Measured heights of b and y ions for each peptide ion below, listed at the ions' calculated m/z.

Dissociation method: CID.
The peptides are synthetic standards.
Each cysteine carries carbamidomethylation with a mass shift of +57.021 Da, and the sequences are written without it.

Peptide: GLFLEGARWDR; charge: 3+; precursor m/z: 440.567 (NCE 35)
(171.113 99) [b(2)]
(175.119 6) [y(1)]
(238.616 1) [y(3)^2+]
(290.146 2) [y(2)]
(316.667 4) [y(4)^2+]
(318.181 56) [b(3)]
(352.185 7) [y(5)^2+]
(380.696 70) [y(6)^2+]
(422.737 21) [b(8)^2+]
(431.265 24) [b(4)]
(445.217 8) [y(7)^2+]
(476.225 11) [y(3)]
(501.759 224) [y(8)^2+]
(515.777 1) [b(9)^2+]
(560.308 14) [b(5)]
(573.291 2) [b(10)^2+]
(575.294 1000) [y(9)^2+]
(617.329 2) [b(6)]
(631.836 1) [y(10)^2+]
(632.326 1) [y(4)]
(688.366 1) [b(7)]
(844.468 1) [b(8)]

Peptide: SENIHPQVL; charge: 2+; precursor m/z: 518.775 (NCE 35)
(217.082 146) [b(2)]
(231.170 62) [y(2)]
(291.138 4) [b(5)^2+]
(297.174 2) [y(5)^2+]
(331.125 49) [b(3)]
(359.229 15) [y(3)]
(403.693 38) [b(7)^2+]
(410.737 10) [y(7)^2+]
(444.209 216) [b(4)]
(453.227 1000) [b(8)^2+]
(456.282 342) [y(4)]
(475.259 14) [y(8)^2+]
(581.268 297) [b(5)]
(593.341 172) [y(5)]
(678.321 15) [b(6)]
(706.425 48) [y(6)]
(806.379 161) [b(7)]
(820.468 282) [y(7)]
(905.448 240) [b(8)]
(949.510 1) [y(8)]

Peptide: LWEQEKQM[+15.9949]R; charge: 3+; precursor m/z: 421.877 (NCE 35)
(175.119 3) [y(1)]
(289.658 16) [y(4)^2+]
(300.171 241) [b(2)]
(322.154 8) [y(2)]
(354.179 11) [y(5)^2+]
(407.708 4) [b(6)^2+]
(418.208 1) [y(6)^2+]
(429.213 4) [b(3)]
(450.213 62) [y(3)]
(471.738 2) [b(7)^2+]
(482.729 940) [y(7)^2+]
(545.255 5) [b(8)^2+]
(575.769 1000) [y(8)^2+]
(578.308 5) [y(4)]
(686.314 8) [b(5)]
(707.350 3) [y(5)]
(814.409 2) [b(6)]
(964.452 1) [y(7)]

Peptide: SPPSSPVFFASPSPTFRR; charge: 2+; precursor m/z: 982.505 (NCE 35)
(282.145 2) [b(3)]
(331.220 5) [y(2)]
(369.177 28) [b(4)]
(456.209 38) [b(5)]
(478.288 23) [y(3)]
(509.775 9) [y(9)^2+]
(553.262 3) [b(6)]
(579.336 31) [y(4)]
(583.309 20) [y(10)^2+]
(652.330 18) [b(7)]
(656.844 27) [y(11)^2+]
(676.389 36) [y(5)]
(706.378 23) [y(12)^2+]
(754.904 185) [y(13)^2+]
(763.421 72) [y(6)]
(799.398 49) [b(8)]
(841.936 65) [y(15)^2+]
(860.474 160) [y(7)]
(890.462 1000) [y(16)^2+]
(895.449 31) [b(17)^2+]
(946.467 96) [b(9)]
(947.506 127) [y(8)]
(1017.504 32) [b(10)]
(1018.543 40) [y(9)]
(1104.536 39) [b(11)]
(1165.611 37) [y(10)]
(1201.589 15) [b(12)]
(1312.680 18) [y(11)]
(1508.801 59) [y(13)]
(1595.833 4) [y(14)]
(1682.865 38) [y(15)]
(1779.918 30) [y(16)]
(1789.891 56) [b(17)]

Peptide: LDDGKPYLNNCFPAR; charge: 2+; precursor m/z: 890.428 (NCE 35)
(343.209 150) [y(3)]
(344.145 68) [b(3)]
(401.167 78) [b(4)]
(439.701 8) [y(7)^2+]
(490.277 233) [y(4)]
(496.243 9) [y(8)^2+]
(529.262 217) [b(5)]
(650.308 55) [y(5)]
(690.348 55) [y(11)^2+]
(718.859 160) [y(12)^2+]
(719.327 854) [b(12)^2+]
(764.351 120) [y(6)]
(767.853 82) [b(13)^2+]
(789.378 62) [b(7)]
(803.372 7) [b(14)^2+]
(878.394 219) [y(7)]
(902.462 30) [b(8)]
(991.478 144) [y(8)]
(1016.505 50) [b(9)]
(1130.548 9) [b(10)]
(1154.541 24) [y(9)]
(1251.594 1000) [y(10)]
(1290.578 19) [b(11)]
(1379.689 17) [y(11)]
(1436.710 4) [y(12)]
(1437.647 18) [b(12)]
(1534.699 2) [b(13)]
(1551.737 3) [y(13)]
(1605.737 6) [b(14)]

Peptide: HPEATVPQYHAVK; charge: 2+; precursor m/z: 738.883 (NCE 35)
(235.119 373) [b(2)]
(246.181 16) [y(2)]
(317.218 71) [y(3)]
(318.161 14) [b(6)^2+]
(364.162 21) [b(3)]
(421.730 8) [y(7)^2+]
(435.199 43) [b(4)]
(454.277 66) [y(4)]
(471.264 28) [y(8)^2+]
(512.248 25) [b(9)^2+]
(521.788 9) [y(9)^2+]
(536.246 103) [b(5)]
(557.306 68) [y(10)^2+]
(580.778 92) [b(10)^2+]
(616.296 315) [b(11)^2+]
(617.341 234) [y(5)]
(621.828 54) [y(11)^2+]
(635.315 247) [b(6)]
(665.831 612) [b(12)^2+]
(670.354 1000) [y(12)^2+]
(842.452 979) [y(7)]
(860.426 24) [b(8)]
(941.520 127) [y(8)]
(1023.489 53) [b(9)]
(1042.568 149) [y(9)]
(1113.605 483) [y(10)]
(1160.548 42) [b(10)]
(1231.585 28) [b(11)]
(1242.648 939) [y(11)]
(1330.654 58) [b(12)]
(1339.700 106) [y(12)]

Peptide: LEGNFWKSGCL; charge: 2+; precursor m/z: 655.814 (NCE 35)
(243.134 188) [b(2)]
(292.133 84) [y(2)]
(300.155 36) [b(3)]
(349.154 31) [y(3)]
(414.198 109) [b(4)]
(436.186 189) [y(4)]
(449.218 23) [y(7)^2+]
(506.239 6) [y(8)^2+]
(510.251 30) [b(9)^2+]
(534.750 82) [y(9)^2+]
(561.267 240) [b(5)]
(564.281 565) [y(5)]
(590.266 108) [b(10)^2+]
(599.271 143) [y(10)^2+]
(747.346 212) [b(6)]
(750.360 1000) [y(6)]
(875.441 220) [b(7)]
(897.429 328) [y(7)]
(962.473 74) [b(8)]
(1011.472 74) [y(8)]
(1019.495 90) [b(9)]
(1068.493 641) [y(9)]
(1179.525 18) [b(10)]
(1197.536 24) [y(10)]

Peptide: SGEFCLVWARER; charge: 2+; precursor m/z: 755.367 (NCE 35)
(274.103 70) [b(3)]
(304.162 55) [y(2)]
(408.727 14) [y(6)^2+]
(421.172 101) [b(4)]
(460.263 26) [y(3)]
(465.269 37) [y(7)^2+]
(531.300 56) [y(4)]
(545.285 82) [y(8)^2+]
(581.202 46) [b(5)]
(618.819 1000) [y(9)^2+]
(668.311 9) [b(11)^2+]
(683.340 95) [y(10)^2+]
(694.286 97) [b(6)]
(711.851 40) [y(11)^2+]
(717.379 158) [y(5)]
(793.355 66) [b(7)]
(816.448 77) [y(6)]
(929.532 48) [y(7)]
(979.434 24) [b(8)]
(1050.471 25) [b(9)]
(1089.562 28) [y(8)]
(1206.572 62) [b(10)]
(1236.631 7) [y(9)]
(1335.615 273) [b(11)]
(1365.673 2) [y(10)]
(1422.695 1) [y(11)]

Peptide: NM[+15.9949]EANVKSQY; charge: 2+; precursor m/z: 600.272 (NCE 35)
(182.081 70) [y(1)]
(262.086 335) [b(2)]
(310.140 62) [y(2)]
(391.128 192) [b(3)]
(397.172 183) [y(3)]
(402.189 17) [b(7)^2+]
(405.211 2) [y(7)^2+]
(462.165 243) [b(4)]
(469.733 30) [y(8)^2+]
(509.735 853) [b(9)^2+]
(525.267 1000) [y(4)]
(543.250 150) [y(9)^2+]
(576.208 167) [b(5)]
(624.335 233) [y(5)]
(675.277 868) [b(6)]
(738.378 381) [y(6)]
(803.372 188) [b(7)]
(809.415 381) [y(7)]
(890.404 200) [b(8)]
(938.458 555) [y(8)]
(1018.462 110) [b(9)]